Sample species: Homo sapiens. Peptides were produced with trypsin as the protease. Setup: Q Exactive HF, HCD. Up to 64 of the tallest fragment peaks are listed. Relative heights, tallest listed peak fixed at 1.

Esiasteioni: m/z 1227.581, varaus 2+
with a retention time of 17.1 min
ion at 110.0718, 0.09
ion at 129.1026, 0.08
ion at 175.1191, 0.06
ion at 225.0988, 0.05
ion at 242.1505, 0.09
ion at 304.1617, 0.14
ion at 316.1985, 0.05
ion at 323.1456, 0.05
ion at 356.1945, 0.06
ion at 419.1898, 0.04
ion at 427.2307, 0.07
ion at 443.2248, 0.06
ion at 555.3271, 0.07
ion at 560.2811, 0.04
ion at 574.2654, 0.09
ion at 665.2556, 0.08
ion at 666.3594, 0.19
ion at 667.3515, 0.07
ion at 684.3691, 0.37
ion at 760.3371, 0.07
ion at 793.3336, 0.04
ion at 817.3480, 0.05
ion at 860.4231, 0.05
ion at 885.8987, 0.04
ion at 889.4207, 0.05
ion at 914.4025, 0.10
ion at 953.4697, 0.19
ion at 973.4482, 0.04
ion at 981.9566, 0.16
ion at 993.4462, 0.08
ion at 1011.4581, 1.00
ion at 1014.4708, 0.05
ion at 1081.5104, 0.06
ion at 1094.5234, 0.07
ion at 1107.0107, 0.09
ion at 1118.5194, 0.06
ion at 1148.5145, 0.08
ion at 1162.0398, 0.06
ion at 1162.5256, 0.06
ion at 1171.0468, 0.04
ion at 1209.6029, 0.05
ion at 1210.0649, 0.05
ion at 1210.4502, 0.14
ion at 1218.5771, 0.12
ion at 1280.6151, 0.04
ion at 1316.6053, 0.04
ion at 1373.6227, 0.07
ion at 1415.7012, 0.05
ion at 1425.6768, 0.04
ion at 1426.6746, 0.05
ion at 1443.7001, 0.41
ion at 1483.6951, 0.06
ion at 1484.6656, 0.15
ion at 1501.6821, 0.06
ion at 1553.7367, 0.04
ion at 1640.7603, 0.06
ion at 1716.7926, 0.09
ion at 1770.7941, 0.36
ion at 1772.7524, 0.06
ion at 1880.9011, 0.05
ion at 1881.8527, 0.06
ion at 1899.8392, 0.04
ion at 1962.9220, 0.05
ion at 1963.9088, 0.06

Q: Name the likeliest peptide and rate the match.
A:
1. LQGQKEPGDQGPAHPPGADMSHSL (prob. 99%)

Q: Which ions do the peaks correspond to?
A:
- immonium H, 110.07
- int SH, 225.10
- b2, 242.15
- y3, 356.19
- b4, 427.23
- y4, 443.22
- b5, 555.33
- y5, 574.27
- b6-H2O, 666.36
- b6-NH3, 667.35
- b6, 684.37
- y7, 760.34
- y8, 817.35
- y18 2+, 885.90
- y9, 914.40
- b9, 953.47
- y10-H2O, 993.45
- y10, 1011.46
- y20 2+, 1014.47
- y22 2+, 1107.01
- b22 2+, 1118.52
- y11, 1148.51
- b23 2+, 1162.04
- y23-NH3 2+, 1162.53
- y23 2+, 1171.05
- parent-H2O 2+, 1218.58
- y13, 1316.61
- y14, 1373.62
- a14, 1415.70
- b14-H2O, 1425.68
- b14-NH3, 1426.67
- b14, 1443.70
- y15-H2O, 1483.70
- y15-NH3, 1484.67
- y15, 1501.68
- y18, 1770.79
- b19, 1880.90
- y19-H2O, 1881.85
- y19, 1899.84

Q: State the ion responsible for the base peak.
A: What appears at m/z 1011.4581 is y10, namely the last 10 residues (PPGADMSHSL), charge 1+.